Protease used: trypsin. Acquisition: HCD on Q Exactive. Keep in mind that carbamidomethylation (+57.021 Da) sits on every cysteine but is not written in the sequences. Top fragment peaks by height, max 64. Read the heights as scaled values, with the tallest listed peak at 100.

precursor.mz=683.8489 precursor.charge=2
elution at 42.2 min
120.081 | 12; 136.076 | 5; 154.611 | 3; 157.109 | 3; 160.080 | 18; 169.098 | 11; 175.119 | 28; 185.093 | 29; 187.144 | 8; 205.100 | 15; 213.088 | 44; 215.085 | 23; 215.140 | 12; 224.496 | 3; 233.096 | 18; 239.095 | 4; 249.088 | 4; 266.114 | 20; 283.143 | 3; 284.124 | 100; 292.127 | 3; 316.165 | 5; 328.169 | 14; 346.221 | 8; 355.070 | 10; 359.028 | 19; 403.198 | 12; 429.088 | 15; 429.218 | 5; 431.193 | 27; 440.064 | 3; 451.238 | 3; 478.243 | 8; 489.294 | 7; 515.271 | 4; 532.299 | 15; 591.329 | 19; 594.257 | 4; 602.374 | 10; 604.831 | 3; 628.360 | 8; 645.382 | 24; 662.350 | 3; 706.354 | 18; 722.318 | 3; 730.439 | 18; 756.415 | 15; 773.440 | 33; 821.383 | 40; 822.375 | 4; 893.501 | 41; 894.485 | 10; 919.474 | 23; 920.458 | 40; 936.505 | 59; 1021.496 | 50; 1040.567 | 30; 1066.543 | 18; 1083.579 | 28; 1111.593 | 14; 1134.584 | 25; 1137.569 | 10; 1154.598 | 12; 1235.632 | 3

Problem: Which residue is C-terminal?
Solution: It is arginine (R).

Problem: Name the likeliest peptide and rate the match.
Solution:
* DPAFYQLWK[+43.0058]R (prob. 0.90)

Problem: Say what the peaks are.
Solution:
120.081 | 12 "imm(F)"; 136.076 | 5 "imm(Y)"; 154.611 | 3 "unassigned"; 157.109 | 3 "y1-H2O"; 160.080 | 18 "unassigned"; 169.098 | 11 "int. PA"; 175.119 | 28 "y1"; 185.093 | 29 "a2"; 187.144 | 8 "unassigned"; 205.100 | 15 "unassigned"; 213.088 | 44 "b2"; 215.085 | 23 "unassigned"; 215.140 | 12 "unassigned"; 224.496 | 3 "unassigned"; 233.096 | 18 "unassigned"; 239.095 | 4 "unassigned"; 249.088 | 4 "unassigned"; 266.114 | 20 "b3-H2O"; 283.143 | 3 "unassigned"; 284.124 | 100 "b3"; 292.127 | 3 "int. YQ"; 316.165 | 5 "int. PAF"; 328.169 | 14 "unassigned"; 346.221 | 8 "y2"; 355.070 | 10 "unassigned"; 359.028 | 19 "unassigned"; 403.198 | 12 "a4"; 429.088 | 15 "unassigned"; 429.218 | 5 "unassigned"; 431.193 | 27 "b4"; 440.064 | 3 "unassigned"; 451.238 | 3 "unassigned"; 478.243 | 8 "unassigned"; 489.294 | 7 "unassigned"; 515.271 | 4 "y3-NH3"; 532.299 | 15 "y3"; 591.329 | 19 "unassigned"; 594.257 | 4 "b5"; 602.374 | 10 "unassigned"; 604.831 | 3 "unassigned"; 628.360 | 8 "y4-NH3"; 645.382 | 24 "y4"; 662.350 | 3 "unassigned"; 706.354 | 18 "unassigned"; 722.318 | 3 "b6"; 730.439 | 18 "unassigned"; 756.415 | 15 "y5-NH3"; 773.440 | 33 "y5"; 821.383 | 40 "unassigned"; 822.375 | 4 "unassigned"; 893.501 | 41 "unassigned"; 894.485 | 10 "unassigned"; 919.474 | 23 "y6-NH3"; 920.458 | 40 "unassigned"; 936.505 | 59 "y6"; 1021.496 | 50 "unassigned"; 1040.567 | 30 "unassigned"; 1066.543 | 18 "y7-NH3"; 1083.579 | 28 "y7"; 1111.593 | 14 "unassigned"; 1134.584 | 25 "unassigned"; 1137.569 | 10 "unassigned"; 1154.598 | 12 "unassigned"; 1235.632 | 3 "unassigned"